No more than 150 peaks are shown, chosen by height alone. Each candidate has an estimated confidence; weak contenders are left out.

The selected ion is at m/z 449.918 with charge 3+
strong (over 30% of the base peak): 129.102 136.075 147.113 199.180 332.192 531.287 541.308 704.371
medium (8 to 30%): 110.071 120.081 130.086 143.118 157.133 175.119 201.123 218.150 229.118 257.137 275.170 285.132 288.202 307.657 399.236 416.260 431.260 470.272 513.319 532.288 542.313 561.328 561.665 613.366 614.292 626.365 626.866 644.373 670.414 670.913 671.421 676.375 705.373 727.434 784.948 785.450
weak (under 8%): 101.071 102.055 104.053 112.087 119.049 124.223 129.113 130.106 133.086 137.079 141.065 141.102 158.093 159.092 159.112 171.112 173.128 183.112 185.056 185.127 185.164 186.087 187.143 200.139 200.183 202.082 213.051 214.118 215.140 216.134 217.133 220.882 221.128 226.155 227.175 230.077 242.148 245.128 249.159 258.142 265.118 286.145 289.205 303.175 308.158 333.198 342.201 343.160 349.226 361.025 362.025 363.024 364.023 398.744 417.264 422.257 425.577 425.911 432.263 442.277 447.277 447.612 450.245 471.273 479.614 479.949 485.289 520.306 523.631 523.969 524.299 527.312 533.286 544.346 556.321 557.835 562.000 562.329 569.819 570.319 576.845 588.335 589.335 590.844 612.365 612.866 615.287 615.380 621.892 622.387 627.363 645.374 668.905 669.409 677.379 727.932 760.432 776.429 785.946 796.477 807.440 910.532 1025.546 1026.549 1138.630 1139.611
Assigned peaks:
- immonium Y, 136.075
- y4, 531.287
- b5, 541.308
- b6, 704.371
- y5, 644.373
- y1, 175.119
- y3, 416.260
- b4, 470.272
- y5-18, 626.365
- a6, 676.375
- b5 13C, 542.313
- b6 13C, 705.373
- y4 13C, 532.288
- b3, 399.236
- immonium Y 13C, 137.079
- y2, 303.175
- y6, 807.440
- y5 13C, 645.374
- immonium Q, 101.071
- y3 13C, 417.264
- a6 13C, 677.379
- b4 13C, 471.273
- immonium R-17, 112.087
- y1-17, 158.093
- int LDL, 342.201
- a1, 129.113
- immonium E, 102.055
- y5-18 13C, 627.363
- a4, 442.277
Best candidate: RLEAAYLDLQR
Confidence: firm, 99%
Could also be: none close
Modified residues: none
Formula: C59H98N18O18
Backbone bonds with an ion: 8 of 10
Species: Homo sapiens
Observed mass: 1346.732 Da
Stretches of unproven order: R1-E3

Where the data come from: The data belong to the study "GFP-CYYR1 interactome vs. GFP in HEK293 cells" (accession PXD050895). The origin of the sample is Homo sapiens. Sample details: strain: HEK293; material: cell lysate; extract: GFP-Trap affinity pull-down. Proteins were proteolysed with trypsin. How were the spectra acquired? On Q Exactive HF-X, using HCD.